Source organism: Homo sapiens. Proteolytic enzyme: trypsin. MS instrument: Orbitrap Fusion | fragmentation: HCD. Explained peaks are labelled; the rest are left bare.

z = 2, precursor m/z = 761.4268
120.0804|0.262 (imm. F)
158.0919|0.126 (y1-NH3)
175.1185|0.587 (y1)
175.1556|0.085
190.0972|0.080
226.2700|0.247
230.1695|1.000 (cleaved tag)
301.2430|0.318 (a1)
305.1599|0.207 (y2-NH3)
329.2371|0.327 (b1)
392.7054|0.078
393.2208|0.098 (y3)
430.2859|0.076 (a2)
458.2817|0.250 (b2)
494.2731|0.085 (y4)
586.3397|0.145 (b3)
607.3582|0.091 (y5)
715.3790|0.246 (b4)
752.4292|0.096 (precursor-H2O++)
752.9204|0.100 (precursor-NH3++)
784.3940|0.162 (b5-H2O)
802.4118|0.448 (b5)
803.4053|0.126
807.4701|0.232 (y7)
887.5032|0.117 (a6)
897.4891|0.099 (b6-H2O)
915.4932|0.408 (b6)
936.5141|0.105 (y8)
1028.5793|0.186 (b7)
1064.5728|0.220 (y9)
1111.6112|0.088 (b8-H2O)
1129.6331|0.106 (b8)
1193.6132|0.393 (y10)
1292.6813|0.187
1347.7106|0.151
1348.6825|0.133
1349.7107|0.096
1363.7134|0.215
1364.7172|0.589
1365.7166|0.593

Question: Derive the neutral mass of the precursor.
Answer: 1520.839 Da = 2 × (m/z − 1.00728).

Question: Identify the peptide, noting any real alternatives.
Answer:
#1 [TMT6plex]-VEQESLLTAFR 99%

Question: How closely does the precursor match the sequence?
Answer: The mass error is -0.7 ppm, as the calculated m/z is 761.4274.

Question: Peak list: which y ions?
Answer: y1, y3, y4, y5, y7, y8, y9 and y10.

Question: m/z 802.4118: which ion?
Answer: The ion observed at m/z 802.4118 is b5. It represents the first 5 residues (VEQES), charge 1+.